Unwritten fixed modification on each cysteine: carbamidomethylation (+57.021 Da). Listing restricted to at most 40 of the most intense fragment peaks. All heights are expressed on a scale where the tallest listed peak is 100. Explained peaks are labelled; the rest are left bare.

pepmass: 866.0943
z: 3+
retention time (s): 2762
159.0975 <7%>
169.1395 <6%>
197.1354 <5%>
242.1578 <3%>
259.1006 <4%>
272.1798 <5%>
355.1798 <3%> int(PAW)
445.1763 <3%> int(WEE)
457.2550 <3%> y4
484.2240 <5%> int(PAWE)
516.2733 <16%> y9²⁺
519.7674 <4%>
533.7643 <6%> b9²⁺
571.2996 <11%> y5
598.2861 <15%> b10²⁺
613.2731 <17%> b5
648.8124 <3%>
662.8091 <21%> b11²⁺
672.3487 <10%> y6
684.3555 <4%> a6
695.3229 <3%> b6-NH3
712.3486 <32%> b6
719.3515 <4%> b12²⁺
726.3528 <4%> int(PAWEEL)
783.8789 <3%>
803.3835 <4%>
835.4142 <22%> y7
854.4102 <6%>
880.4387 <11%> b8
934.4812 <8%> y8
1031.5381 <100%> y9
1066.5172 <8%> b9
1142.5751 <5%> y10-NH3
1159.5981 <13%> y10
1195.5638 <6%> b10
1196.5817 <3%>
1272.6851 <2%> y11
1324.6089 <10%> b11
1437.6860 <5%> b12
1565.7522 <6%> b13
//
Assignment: PTYHNVPAWEELQPVYTNANPR
Confidence: 99%
Mods: none
Theoretical neutral mass: 2595.2506 Da
Explained intensity: 87%
Cleavages seen: 13 of 21
Source protein: Fc receptor-like protein 5 (FCRL5, Q96RD9)
Order not fixed by the main ion series: P1-N5, P7-A8, A19-R22

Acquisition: Origin (species): Homo sapiens. Method used for fragmentation: HCD.